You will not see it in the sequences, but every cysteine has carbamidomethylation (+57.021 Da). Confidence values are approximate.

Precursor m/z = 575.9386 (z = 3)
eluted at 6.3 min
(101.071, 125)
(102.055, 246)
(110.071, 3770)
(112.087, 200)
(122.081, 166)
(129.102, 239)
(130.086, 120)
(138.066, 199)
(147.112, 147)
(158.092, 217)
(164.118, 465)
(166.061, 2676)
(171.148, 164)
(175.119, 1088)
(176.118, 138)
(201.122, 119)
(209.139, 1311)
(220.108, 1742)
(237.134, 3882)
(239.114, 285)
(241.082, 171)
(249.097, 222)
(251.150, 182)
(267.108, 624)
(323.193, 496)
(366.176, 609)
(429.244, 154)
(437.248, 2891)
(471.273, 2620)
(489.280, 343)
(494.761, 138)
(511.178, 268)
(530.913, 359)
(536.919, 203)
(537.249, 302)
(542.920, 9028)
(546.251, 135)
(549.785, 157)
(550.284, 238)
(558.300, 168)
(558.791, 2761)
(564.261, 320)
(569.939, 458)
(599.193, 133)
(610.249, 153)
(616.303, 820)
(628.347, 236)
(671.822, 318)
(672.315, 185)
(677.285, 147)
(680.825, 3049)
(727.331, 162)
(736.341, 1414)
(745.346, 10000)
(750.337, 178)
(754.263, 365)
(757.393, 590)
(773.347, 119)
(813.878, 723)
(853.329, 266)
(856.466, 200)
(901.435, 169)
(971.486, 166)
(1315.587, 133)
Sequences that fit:
- VHEEDQDVERSQVR 0.90
Modifications: none; Molecular formula: C69H112N24O28; Error: -8.0 ppm; Cleavages seen: 10 of 13; Observed mass: 1724.794 Da; Stretches of unproven order: V8-E9, S11-V13
Annotation: Imm-Q 101.07, Imm-E 102.06, Imm-H 110.07, Imm-R-NH3 112.09, y1-NH3 158.09, y1 175.12, a2 209.14, b2 237.13, int(HE-CO) 239.11, int(HE-H2O) 249.10, int(HE) 267.11, y5(2+) 323.19, b3 366.18, y7(2+) 437.25, y4 489.28, y8(2+) 494.76, int(HEED) 511.18, y13(3+) 542.92, y9-H2O(2+) 549.79, y9(2+) 558.79, precursor-H2O(3+) 569.94, b5 610.25, y10(2+) 616.30, y5-NH3 628.35, y11-H2O(2+) 671.82, y11-NH3(2+) 672.32, y11(2+) 680.83, y12-H2O(2+) 736.34, y12(2+) 745.35, y6-NH3 757.39, y13(2+) 813.88, b7 853.33, y7-NH3 856.47, y8-NH3 971.49

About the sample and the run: organism=Homo sapiens. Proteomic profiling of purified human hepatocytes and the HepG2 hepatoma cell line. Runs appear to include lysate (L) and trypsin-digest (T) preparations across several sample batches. Sample details: method: Q Exactive, LC-MS/MS. Which fragmentation method? HCD.